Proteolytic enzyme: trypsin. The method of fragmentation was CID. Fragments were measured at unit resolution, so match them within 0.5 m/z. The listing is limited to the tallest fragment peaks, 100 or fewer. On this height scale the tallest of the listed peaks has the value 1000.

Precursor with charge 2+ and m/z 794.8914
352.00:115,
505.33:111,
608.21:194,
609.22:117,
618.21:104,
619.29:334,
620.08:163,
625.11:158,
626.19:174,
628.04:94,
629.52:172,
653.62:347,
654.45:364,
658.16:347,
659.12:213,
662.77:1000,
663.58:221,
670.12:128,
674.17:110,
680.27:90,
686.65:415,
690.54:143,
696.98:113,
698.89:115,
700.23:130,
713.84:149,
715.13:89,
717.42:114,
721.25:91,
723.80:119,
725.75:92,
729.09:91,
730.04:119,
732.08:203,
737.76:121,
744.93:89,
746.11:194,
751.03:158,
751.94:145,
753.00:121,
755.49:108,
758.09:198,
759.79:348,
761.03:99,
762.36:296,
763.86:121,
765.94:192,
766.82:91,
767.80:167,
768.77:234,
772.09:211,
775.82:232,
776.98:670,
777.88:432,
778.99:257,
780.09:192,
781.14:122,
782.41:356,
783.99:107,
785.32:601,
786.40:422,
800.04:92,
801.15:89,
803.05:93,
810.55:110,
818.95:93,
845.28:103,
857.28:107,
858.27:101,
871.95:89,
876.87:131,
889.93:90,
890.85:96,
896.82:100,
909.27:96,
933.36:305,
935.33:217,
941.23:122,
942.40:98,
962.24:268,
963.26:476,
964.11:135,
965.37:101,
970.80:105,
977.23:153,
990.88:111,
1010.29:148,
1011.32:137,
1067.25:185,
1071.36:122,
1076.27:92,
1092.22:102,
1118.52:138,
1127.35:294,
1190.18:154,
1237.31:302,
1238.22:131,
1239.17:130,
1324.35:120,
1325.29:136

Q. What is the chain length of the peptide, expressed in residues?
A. Number of residues: 14.

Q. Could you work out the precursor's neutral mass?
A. From (m/z − 1.00728) × 2 we get 1587.768 Da.

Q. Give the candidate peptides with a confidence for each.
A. TYSPYSSALETLEK
Assignment confidence: good
Competing matches: none

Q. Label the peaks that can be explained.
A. b3+ 352.00; y5+ 619.29; y12++ 662.77; b8+ 857.28; y11+ 1237.31; y11+ isotope 1238.22